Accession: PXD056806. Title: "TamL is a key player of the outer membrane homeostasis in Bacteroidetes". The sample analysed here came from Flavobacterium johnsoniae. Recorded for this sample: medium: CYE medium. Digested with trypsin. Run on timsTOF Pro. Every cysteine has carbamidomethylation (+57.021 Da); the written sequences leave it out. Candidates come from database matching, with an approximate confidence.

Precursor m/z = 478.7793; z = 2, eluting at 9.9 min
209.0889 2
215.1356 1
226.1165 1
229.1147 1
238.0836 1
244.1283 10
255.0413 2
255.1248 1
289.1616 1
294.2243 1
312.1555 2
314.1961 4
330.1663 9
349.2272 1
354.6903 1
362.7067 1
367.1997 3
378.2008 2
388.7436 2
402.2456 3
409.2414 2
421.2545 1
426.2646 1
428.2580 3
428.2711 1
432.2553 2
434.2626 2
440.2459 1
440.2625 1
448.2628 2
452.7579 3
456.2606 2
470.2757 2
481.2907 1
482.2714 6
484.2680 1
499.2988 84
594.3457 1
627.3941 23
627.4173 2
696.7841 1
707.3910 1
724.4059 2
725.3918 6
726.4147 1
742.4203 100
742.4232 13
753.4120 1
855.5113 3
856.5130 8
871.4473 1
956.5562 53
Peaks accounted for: y2 +NR = 289.16 | y3 +I = 402.25 | y4 +P = 499.30 | y5 +K = 627.39 | y6 +D = 742.42 | y7 +I = 855.51 | y7^2 = 428.26 | b3 +TID = 330.17 | y4-H2O = 481.29 | y4-NH3 = 482.27 | y6-H2O = 724.41 | y6-NH3 = 725.39 | y6-H2O^2 = 362.71 | b3-H2O = 312.16 | b4-H2O = 440.25 | precursor = 956.56 | int(DK) = 244.13
Leading candidate: TIDKPINR
Confidence in the match: 99%
Modified residues: none
Molecular formula: C41H73N13O13
Monoisotopic mass: 955.5451 Da
Error: -1.1 ppm
Share of listed intensity explained: 81%
Precursor neutral mass: 955.544 Da
Order taken from the database: N7-R8